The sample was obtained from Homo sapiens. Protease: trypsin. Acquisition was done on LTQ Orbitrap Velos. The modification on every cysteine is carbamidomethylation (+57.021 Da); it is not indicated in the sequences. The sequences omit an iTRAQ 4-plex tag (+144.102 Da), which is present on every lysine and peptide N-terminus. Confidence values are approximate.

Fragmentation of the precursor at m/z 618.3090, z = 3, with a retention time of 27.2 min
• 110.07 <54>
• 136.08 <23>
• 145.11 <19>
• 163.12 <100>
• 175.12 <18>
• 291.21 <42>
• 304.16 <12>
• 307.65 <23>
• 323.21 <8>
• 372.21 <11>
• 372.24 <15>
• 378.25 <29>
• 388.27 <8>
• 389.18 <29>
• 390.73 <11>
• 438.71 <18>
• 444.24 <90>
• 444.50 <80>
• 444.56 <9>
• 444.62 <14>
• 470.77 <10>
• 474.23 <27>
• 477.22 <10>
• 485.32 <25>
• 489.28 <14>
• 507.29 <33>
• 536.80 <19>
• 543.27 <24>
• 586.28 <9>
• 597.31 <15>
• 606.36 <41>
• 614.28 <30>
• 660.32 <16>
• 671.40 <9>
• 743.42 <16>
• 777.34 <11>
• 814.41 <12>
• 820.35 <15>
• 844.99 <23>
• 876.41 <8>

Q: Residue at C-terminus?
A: Residue: lysine (K).

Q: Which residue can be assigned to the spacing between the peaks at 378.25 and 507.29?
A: The difference is 129.04, which corresponds to glutamate (E), residue mass 129.04.

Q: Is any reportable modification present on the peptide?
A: No, none.

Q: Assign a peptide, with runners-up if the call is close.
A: CTAHYVAYHVESK
Posterior probability: 0.99

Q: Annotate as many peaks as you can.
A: 291.21 = y1, 378.25 = y2, 507.29 = y3, 606.36 = y4, 477.22 = b3, 614.28 = b4, 307.65 = b4++, 777.34 = b5, 389.18 = b5++, 876.41 = b6, 438.71 = b6++, 474.23 = b7++, 489.28 = y3-H2O, 586.28 = a4, 110.07 = imm H, 136.08 = imm Y

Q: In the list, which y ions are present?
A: y1, y2, y3 and y4.

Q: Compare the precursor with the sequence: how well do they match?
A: From the calculated m/z, 618.3133, an error of -7.0 ppm follows.

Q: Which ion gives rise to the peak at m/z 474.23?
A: The m/z 474.23 peak is b7++, meaning the first 7 residues (CTAHYVA), charge 2+.

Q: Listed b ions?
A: b3, b4, b5, b6 and b7.